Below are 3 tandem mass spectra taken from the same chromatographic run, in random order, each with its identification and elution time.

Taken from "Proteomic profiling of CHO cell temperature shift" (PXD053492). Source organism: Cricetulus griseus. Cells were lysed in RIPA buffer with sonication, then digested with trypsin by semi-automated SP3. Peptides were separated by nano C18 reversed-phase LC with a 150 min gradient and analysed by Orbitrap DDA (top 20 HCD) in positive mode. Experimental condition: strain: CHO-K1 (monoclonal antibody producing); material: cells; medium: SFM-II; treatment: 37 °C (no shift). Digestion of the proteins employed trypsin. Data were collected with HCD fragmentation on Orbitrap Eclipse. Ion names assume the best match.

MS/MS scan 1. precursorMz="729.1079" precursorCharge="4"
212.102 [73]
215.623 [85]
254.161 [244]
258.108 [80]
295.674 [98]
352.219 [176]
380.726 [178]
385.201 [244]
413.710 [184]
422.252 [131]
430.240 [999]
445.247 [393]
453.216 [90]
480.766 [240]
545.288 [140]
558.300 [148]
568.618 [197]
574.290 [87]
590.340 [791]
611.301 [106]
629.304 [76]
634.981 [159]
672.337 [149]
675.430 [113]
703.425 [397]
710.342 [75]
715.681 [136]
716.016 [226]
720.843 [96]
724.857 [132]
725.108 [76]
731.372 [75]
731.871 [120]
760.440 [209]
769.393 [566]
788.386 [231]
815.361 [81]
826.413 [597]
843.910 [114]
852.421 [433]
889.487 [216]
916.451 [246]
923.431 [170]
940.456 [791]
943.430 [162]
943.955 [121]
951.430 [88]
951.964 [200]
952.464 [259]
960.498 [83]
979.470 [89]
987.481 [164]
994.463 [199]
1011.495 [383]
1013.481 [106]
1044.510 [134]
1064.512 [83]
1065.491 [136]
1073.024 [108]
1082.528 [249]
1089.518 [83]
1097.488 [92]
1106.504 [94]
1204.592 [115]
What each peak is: {"212.102": "internal PN", "215.623": "y4 2+", "254.161": "b2", "258.108": "internal GEA", "295.674": "b6 2+", "352.219": "b7 2+", "380.726": "b8 2+", "385.201": "y7 2+", "413.710": "y8 2+", "422.252": "b4", "430.240": "y4", "445.247": "b9 2+", "480.766": "b10 2+", "545.288": "b11 2+", "558.300": "y5", "568.618": "b16 3+", "590.340": "b6", "611.301": "b17 3+", "634.981": "b18 3+", "672.337": "y6", "675.430": "a7", "703.425": "b7", "715.681": "b21 3+", "716.016": "b21 3+ M+1", "724.857": "precursor-NH3 4+", "725.108": "precursor-NH3 4+ M+1", "731.372": "b14 2+", "731.871": "b14 2+ M+1", "760.440": "b8", "769.393": "y7", "788.386": "b15 2+", "826.413": "y8", "843.910": "b16-NH3 2+", "852.421": "b16 2+", "889.487": "b9", "916.451": "b17 2+", "923.431": "y9-NH3", "940.456": "y9", "951.964": "b18 2+", "952.464": "b18 2+ M+1", "987.481": "b19 2+", "994.463": "y10-NH3", "1011.495": "y10", "1044.510": "b20 2+", "1064.512": "y11-H2O", "1065.491": "y11-NH3", "1073.024": "b21 2+", "1082.528": "y11", "1097.488": "y21-NH3 2+", "1204.592": "b12"}
Leading candidate: PRPAPAIGEAEDKENQQAANGPNQPSAR [very high]
Retention time: 39.4 min

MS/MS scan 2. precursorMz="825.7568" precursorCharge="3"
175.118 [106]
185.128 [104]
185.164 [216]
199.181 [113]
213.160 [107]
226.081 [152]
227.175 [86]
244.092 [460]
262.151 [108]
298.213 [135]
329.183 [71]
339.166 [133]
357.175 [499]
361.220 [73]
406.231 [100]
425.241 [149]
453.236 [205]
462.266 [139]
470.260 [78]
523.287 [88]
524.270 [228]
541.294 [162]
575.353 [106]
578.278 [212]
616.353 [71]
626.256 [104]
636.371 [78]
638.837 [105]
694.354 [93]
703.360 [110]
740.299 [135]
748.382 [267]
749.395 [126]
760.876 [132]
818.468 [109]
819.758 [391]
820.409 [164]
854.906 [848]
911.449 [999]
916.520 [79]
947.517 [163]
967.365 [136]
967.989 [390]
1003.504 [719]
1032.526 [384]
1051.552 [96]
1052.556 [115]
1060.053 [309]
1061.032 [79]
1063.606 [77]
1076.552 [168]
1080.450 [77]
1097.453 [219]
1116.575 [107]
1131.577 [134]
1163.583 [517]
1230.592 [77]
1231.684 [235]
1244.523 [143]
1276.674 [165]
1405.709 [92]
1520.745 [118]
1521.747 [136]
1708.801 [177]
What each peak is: {"175.118": "y1", "185.128": "internal IA", "199.181": "internal II-CO", "226.081": "b2-H2O", "227.175": "internal II", "244.092": "b2", "262.151": "y2", "298.213": "internal IIA", "329.183": "a3", "339.166": "b3-H2O", "357.175": "b3", "361.220": "y3", "453.236": "b4-NH3", "462.266": "y4", "470.260": "b4", "523.287": "b5-H2O", "524.270": "b5-NH3", "541.294": "b5", "575.353": "y5", "636.371": "b6-H2O", "638.837": "y11 2+", "694.354": "y12-H2O 2+", "703.360": "y12 2+", "760.876": "y13 2+", "818.468": "y7", "819.758": "precursor-H2O 3+", "854.906": "y15 2+", "911.449": "y16 2+", "947.517": "y8", "967.989": "y17 2+", "1003.504": "y18 2+", "1051.552": "y19-NH3 2+", "1052.556": "b10-H2O", "1060.053": "y19 2+", "1076.552": "y9", "1116.575": "y20 2+", "1163.583": "y10", "1276.674": "y11", "1405.709": "y12", "1520.745": "y13", "1521.747": "y13 M+1", "1708.801": "y15"}
Leading candidate: QDIIAILGMDELSEEDKLTVSR [very high]
Retention time: 135.9 min

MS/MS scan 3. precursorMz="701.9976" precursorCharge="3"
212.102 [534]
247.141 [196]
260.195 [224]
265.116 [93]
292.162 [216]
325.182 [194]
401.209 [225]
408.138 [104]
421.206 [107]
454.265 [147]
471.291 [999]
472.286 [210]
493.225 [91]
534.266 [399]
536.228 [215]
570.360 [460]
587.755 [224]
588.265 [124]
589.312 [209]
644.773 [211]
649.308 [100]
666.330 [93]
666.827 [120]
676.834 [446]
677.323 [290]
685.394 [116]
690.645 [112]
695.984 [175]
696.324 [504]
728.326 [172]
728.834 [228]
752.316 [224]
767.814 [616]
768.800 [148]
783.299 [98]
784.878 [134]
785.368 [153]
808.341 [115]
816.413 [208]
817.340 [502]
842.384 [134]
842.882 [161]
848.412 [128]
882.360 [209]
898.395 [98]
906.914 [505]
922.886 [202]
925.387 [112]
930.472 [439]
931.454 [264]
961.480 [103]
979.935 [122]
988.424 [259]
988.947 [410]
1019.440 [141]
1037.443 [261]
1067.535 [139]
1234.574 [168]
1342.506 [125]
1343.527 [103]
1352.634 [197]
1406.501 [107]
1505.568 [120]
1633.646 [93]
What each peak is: {"212.102": "internal PN", "260.195": "y2", "292.162": "b2", "325.182": "internal PNI", "408.138": "internal YED", "421.206": "b3", "454.265": "y4-NH3", "471.291": "y4", "534.266": "y9 2+", "536.228": "b4", "570.360": "y5", "587.755": "b10 2+", "644.773": "b11 2+", "649.308": "b5", "676.834": "y12 2+", "685.394": "y6", "695.984": "precursor-H2O 3+", "696.324": "precursor-NH3 3+", "728.326": "y13 2+", "752.316": "b6", "767.814": "b13 2+", "784.878": "y14 2+", "808.341": "b14-H2O 2+", "816.413": "y7", "817.340": "b14 2+", "842.384": "y15 2+", "842.882": "y15 2+ M+1", "898.395": "y16-NH3 2+", "906.914": "y16 2+", "922.886": "b16 2+", "930.472": "y8", "979.935": "y17-NH3 2+", "988.424": "y17 2+", "1019.440": "b9-H2O", "1037.443": "b9", "1067.535": "y9", "1352.634": "y12"}
Leading candidate: KYEDICPSTHNMDVPNIK [very high]
Retention time: 64.7 min